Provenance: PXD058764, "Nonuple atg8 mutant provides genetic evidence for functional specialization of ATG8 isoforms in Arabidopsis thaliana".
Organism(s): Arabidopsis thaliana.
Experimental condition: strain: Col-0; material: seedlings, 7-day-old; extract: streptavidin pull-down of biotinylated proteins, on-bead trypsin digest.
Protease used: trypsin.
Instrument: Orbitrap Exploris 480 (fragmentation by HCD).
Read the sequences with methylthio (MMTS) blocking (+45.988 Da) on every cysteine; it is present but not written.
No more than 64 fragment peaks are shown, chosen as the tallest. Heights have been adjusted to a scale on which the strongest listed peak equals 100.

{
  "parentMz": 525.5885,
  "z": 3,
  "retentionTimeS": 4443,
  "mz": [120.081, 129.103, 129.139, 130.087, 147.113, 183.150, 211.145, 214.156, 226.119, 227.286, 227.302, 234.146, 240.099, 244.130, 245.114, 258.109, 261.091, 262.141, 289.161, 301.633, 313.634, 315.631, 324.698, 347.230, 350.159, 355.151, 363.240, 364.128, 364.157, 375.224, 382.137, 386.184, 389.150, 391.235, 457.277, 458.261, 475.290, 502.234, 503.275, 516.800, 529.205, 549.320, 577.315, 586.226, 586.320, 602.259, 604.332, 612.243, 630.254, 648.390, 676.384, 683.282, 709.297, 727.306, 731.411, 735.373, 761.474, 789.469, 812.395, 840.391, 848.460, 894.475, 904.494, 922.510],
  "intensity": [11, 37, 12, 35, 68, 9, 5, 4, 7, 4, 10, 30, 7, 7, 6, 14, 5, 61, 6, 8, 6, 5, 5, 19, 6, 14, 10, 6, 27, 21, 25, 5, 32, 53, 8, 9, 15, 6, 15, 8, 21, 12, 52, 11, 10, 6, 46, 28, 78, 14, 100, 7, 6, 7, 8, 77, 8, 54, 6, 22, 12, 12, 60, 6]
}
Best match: DEHFTPLMEQISK
Match confidence: 0.99
Formula: C69H107N17O23S
Precursor error: -0.6 ppm
Explained intensity: 55%
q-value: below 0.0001
Neutral mass: 1573.744 Da
Order not shown by the fragments: D1-H3
Peak annotations:
- 120.081: immonium F
- 129.103: y1-H2O
- 130.087: y1-NH3
- 147.113: y1
- 183.150: internal PL-CO
- 211.145: internal PL
- 234.146: y2
- 240.099: internal EQ-H2O
- 258.109: internal EQ
- 261.091: internal ME
- 315.631: b5++
- 347.230: y3
- 355.151: b6-H2O++
- 364.128: b3-H2O
- 364.157: b6++
- 382.137: b3
- 386.184: internal HFT
- 389.150: internal MEQ
- 457.277: y4-H2O
- 458.261: y4-NH3
- 475.290: y4
- 502.234: internal LMEQ
- 529.205: b4
- 586.320: y5-H2O
- 602.259: a5
- 604.332: y5
- 612.243: b5-H2O
- 630.254: b5
- 709.297: b6-H2O
- 727.306: b6
- 735.373: y6
- 812.395: a7
- 840.391: b7
- 848.460: y7